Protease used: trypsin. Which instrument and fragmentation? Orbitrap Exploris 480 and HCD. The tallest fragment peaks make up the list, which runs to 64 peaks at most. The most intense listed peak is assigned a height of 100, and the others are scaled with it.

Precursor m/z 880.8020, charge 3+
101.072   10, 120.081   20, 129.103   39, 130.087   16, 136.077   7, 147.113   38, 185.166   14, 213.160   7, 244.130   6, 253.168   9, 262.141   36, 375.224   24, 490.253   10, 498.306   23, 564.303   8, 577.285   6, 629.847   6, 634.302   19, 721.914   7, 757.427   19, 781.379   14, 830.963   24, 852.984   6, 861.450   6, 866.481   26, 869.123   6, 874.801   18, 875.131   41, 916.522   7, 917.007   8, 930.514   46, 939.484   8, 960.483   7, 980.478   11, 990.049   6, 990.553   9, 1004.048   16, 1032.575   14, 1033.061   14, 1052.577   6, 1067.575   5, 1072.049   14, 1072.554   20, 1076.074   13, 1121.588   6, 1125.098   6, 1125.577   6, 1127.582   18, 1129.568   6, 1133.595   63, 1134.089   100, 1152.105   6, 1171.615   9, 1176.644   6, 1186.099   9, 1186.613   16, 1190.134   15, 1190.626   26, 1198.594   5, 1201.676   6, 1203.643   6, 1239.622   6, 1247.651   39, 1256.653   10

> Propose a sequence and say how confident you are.
1) LRLDLAQYRELAAFAQFGSDLDK - 0.99

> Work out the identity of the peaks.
{"101.072": "Imm-Q", "120.081": "Imm-F", "129.103": "y1-H2O", "130.087": "y1-NH3", "136.077": "Imm-Y", "147.113": "y1", "244.130": "y2-H2O", "253.168": "b2-NH3", "262.141": "y2", "375.224": "y3", "490.253": "y4", "498.306": "b4", "577.285": "y5", "629.847": "b10++", "634.302": "y6", "721.914": "b12++", "757.427": "b13++", "781.379": "y7", "830.963": "b14++", "866.481": "b15++", "874.801": "prec-H2O+++", "875.131": "prec-NH3+++", "930.514": "b16++", "980.478": "y9", "1004.048": "b17++", "1032.575": "b18++", "1067.575": "b19-NH3++", "1072.049": "y19++", "1072.554": "y19++ iso1", "1076.074": "b19++", "1129.568": "y20++", "1133.595": "b20++", "1134.089": "b20++ iso1", "1186.099": "y21++", "1190.134": "b21++", "1190.626": "b21++ iso1", "1198.594": "y11", "1247.651": "b22++"}

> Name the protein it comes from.
ATP synthase subunit alpha (atpA, A0A6N7IV09, Desulfofundulus thermobenzoicus), residues 388 to 410; number of other genes with the same peptide: 1.

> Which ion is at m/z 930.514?
m/z 930.514 is due to b16++, that is, the first 16 residues (LRLDLAQYRELAAFAQ), charge 2+.